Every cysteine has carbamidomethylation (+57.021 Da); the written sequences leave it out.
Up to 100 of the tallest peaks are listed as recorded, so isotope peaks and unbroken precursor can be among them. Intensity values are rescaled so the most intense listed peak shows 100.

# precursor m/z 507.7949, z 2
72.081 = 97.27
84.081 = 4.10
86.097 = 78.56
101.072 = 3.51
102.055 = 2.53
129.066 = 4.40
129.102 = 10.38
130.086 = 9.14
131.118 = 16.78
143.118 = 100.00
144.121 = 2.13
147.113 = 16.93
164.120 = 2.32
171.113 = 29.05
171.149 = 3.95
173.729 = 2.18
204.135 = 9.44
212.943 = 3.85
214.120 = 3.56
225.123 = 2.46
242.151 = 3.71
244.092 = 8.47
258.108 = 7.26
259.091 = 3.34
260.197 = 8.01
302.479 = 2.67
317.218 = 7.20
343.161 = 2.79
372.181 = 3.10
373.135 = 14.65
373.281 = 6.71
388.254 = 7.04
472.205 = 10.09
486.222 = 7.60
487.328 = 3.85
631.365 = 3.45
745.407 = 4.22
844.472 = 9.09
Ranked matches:
1. AVVNEEIIK (99%)
Monoisotopic mass: 1013.5757 Da | Bond coverage: 6 of 8 | Order not fixed by the main ion series: A1-V2
Marked peaks:
72.081 → V immonium
84.081 → K-NH3 immonium
86.097 → L/I immonium
102.055 → E immonium
129.102 → y1-H2O
130.086 → y1-NH3
143.118 → a2
144.121 → a2 iso1
147.113 → y1
171.113 → b2
214.120 → VN internal
244.092 → NE internal
259.091 → EE internal
260.197 → y2
343.161 → VNE internal
373.135 → NEE internal
373.281 → y3
472.205 → VNEE internal
486.222 → NEEI internal
631.365 → y5
745.407 → y6
844.472 → y7

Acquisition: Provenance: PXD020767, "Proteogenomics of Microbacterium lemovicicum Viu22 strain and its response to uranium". The origin of the sample is Microbacterium sp. LEw-1055. Conditions of this sample: strain: Viu22. The protease used was trypsin. Instrument for these spectra: Q Exactive HF.